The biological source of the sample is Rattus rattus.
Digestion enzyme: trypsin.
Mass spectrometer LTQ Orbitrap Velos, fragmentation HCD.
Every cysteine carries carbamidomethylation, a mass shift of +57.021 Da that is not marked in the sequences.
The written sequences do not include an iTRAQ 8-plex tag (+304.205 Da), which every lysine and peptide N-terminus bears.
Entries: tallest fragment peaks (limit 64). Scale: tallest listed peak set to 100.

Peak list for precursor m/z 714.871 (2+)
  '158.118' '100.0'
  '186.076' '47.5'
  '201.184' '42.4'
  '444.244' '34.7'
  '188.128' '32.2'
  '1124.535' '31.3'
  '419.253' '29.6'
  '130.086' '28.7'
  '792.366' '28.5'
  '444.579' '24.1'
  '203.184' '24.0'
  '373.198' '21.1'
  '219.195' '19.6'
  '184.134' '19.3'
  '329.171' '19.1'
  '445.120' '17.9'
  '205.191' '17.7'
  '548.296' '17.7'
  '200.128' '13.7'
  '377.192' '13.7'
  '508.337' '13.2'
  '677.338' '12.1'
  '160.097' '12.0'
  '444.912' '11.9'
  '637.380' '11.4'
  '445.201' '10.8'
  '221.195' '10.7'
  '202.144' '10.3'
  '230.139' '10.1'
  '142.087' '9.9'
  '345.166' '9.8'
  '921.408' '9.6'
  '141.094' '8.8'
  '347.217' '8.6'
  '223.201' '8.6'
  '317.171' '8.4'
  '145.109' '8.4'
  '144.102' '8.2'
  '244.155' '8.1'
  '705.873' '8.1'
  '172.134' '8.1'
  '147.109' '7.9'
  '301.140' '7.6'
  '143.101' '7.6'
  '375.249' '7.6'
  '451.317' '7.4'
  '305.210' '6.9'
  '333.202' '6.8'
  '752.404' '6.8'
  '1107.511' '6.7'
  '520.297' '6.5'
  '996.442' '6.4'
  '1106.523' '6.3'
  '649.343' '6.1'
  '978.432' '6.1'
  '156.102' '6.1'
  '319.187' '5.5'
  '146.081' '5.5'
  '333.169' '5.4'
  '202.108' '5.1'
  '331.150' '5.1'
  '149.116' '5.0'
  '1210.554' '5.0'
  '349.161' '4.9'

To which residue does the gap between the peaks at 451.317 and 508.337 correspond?
The peaks are 57.020 apart, matching glycine (G) with residue mass 57.021.

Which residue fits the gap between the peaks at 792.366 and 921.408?
Observed difference: 129.042. Matching residue: glutamate (E). Residue mass: 129.043.

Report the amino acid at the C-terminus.
Lysine, i.e. K.

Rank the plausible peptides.
#1 NEEDEGK | 99%

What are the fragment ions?
b1 = 419.253; b4 = 792.366; b2 = 548.296; y2 = 508.337; b3 = 677.338; y3 = 637.380; b5 = 921.408; precursor-H2O^2+ = 705.873; y1 = 451.317; whole tag = 305.210; y4 = 752.404; a2 = 520.297; a3 = 649.343; b6 = 978.432

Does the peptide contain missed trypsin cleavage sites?
No missed cleavages.

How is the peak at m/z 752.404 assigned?
The signal at m/z 752.404 is annotated y4: the last 4 residues (DEGK), charge 1+.